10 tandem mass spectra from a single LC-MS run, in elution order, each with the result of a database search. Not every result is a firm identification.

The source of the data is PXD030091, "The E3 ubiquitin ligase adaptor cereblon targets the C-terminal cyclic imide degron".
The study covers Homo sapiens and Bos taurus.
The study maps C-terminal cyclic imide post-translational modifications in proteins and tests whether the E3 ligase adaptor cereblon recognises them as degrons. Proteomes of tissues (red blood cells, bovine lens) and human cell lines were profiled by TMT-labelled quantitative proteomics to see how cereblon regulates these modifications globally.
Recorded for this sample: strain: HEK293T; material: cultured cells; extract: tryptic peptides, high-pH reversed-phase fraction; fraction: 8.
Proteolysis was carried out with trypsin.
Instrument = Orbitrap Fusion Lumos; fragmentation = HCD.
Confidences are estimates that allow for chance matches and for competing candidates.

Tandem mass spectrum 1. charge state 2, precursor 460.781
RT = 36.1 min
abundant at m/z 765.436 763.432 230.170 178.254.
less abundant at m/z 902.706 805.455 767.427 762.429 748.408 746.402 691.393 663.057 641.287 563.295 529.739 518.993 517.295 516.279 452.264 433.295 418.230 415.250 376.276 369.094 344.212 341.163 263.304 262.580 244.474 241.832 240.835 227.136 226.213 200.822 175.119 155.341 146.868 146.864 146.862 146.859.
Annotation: none
Proposed sequence: no confident match

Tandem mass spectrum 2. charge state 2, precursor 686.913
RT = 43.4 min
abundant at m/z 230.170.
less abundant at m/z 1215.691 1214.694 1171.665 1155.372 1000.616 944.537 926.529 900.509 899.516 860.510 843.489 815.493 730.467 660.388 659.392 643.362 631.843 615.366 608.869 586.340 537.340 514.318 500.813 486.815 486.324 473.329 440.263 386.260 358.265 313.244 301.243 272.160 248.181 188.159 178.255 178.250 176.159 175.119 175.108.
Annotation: none
Proposed sequence: unknown

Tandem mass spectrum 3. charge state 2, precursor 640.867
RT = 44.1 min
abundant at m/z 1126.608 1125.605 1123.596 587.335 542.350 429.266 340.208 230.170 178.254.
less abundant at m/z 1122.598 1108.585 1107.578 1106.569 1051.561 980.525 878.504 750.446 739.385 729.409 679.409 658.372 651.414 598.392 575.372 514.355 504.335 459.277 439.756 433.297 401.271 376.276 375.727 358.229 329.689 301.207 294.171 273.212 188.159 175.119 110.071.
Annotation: 175.119 is y1 +R; 739.385 is y6; 980.525 is y9 +GAL; 301.207 is b1 +[+229.1629]-A; 358.229 is b2 +G; 429.266 is b3 +A; 542.350 is b4 +L; 679.409 is b5 +H; 340.208 is b5(2+); 750.446 is b6 +A; 375.727 is b6(2+); 878.504 is b7 +Q; 439.756 is b7(2+); 273.212 is a1; 401.271 is a3; 514.355 is a4; 651.414 is a5; 110.071 is immonium H; 230.170 is cleaved tag
Proposed sequence: [+229.1629]-AGALHAQVER
Reliability: 0.99
Theoretical neutral mass: 1279.7200 Da; Cleavages seen: 8 of 9; Order not shown by the fragments: V8-E9

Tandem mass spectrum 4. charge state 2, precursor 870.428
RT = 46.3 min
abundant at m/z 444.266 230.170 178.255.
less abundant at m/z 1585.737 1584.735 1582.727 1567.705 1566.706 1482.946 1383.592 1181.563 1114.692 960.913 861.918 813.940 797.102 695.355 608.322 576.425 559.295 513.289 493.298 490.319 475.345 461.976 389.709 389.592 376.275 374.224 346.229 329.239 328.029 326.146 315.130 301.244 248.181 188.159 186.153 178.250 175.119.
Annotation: none
Proposed sequence: no confident match

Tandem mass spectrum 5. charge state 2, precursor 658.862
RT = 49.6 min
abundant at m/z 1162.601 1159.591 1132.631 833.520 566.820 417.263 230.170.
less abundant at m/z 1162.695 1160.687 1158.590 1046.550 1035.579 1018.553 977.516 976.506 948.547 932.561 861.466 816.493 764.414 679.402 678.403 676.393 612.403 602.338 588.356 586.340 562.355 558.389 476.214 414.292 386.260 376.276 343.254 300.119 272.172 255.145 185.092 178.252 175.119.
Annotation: 175.119 is y1 +R; 272.172 is y2 +P; 833.520 is y5 +GFK[+229.1629]; 417.263 is y5(2+); 948.547 is y6 +D; 1035.579 is y7 +S; 1132.631 is y8 +P; 566.820 is y8(2+); 602.338 is y9(2+) +A; 185.092 is b2 +[+42.0106]-AA; 255.145 is y2-NH3; 612.403 is y3-NH3; 816.493 is y5-NH3; 1018.553 is y7-NH3; 300.119 is internal-PSD; 562.355 is internal-GFK[+229.1629]; 861.466 is internal-PSDGFK[+229.1629]; 230.170 is cleaved tag
Proposed sequence: [+42.0106]-AAPSDGFK[+229.1629]PR
Reliability: 0.95
Theoretical neutral mass: 1315.7087 Da; Cleavages seen: 7 of 9; Order not shown by the fragments: G6-K8

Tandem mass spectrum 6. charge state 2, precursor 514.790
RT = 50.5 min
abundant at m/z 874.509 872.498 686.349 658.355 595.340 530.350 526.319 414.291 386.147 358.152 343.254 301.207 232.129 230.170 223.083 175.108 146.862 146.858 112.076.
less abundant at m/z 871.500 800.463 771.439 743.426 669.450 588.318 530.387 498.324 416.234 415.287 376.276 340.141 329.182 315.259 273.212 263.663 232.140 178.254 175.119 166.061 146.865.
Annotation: none
Proposed sequence: no confident match

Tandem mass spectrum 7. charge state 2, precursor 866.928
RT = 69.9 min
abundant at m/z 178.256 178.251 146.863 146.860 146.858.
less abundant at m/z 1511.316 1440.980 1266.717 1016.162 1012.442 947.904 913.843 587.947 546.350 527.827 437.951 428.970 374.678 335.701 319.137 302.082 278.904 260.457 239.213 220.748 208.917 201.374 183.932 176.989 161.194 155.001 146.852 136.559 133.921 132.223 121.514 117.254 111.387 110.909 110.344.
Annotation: none
Proposed sequence: unassigned

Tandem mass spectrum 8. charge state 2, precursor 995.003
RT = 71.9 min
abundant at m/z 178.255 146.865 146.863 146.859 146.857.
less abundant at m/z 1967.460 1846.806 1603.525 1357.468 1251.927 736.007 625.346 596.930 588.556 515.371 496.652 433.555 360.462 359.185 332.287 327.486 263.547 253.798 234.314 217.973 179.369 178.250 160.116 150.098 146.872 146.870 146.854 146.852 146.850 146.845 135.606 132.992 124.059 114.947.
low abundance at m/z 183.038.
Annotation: none
Proposed sequence: no confident match

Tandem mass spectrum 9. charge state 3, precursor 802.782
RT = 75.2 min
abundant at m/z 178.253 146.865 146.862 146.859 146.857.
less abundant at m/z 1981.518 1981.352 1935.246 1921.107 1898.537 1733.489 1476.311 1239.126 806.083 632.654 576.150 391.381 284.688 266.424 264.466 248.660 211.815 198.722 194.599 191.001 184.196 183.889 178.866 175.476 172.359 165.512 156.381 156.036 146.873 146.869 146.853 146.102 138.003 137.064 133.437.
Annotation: none
Proposed sequence: no reliable match

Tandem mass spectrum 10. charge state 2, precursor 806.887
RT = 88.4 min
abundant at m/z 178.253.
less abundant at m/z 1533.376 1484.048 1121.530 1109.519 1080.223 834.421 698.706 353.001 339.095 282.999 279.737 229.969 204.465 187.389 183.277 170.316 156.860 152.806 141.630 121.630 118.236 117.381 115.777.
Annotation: none
Proposed sequence: no reliable match